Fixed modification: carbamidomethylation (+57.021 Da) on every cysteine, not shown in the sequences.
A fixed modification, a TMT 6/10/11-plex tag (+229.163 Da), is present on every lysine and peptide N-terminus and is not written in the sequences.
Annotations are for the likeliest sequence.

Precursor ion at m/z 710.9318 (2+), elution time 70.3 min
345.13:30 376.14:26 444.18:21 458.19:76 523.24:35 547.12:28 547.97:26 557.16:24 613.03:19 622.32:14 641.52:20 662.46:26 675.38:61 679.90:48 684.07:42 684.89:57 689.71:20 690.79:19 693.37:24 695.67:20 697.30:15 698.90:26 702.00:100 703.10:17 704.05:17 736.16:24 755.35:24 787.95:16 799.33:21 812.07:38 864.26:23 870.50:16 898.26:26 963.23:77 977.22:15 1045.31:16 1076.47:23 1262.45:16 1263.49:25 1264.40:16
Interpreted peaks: y1 at 376.14 | y2 at 523.24 | y3 at 622.32 | y4 at 736.16 | y5 at 864.26 | y6 at 977.22 | y7 at 1076.47 | b1 at 345.13 | b2 at 444.18 | b3 at 557.16 | b5 at 799.33 | b6 at 898.26 | b7 at 1045.31 | prec-H2O++ at 702.00
Call: DVLQNVFK, very strong, 99%
Molecular formula: C60[13C]8H111N13[15N]2O17; Calculated monoisotopic mass: 1419.8491 Da; Precursor mass error: -0.1 ppm; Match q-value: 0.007; Order taken from the database: none

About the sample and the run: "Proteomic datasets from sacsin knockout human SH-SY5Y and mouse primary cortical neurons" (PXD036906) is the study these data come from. The sample originates from Mus musculus. Digested with trypsin. Peptide fragmentation: CID. Expect fragment mass errors of up to 0.5 m/z.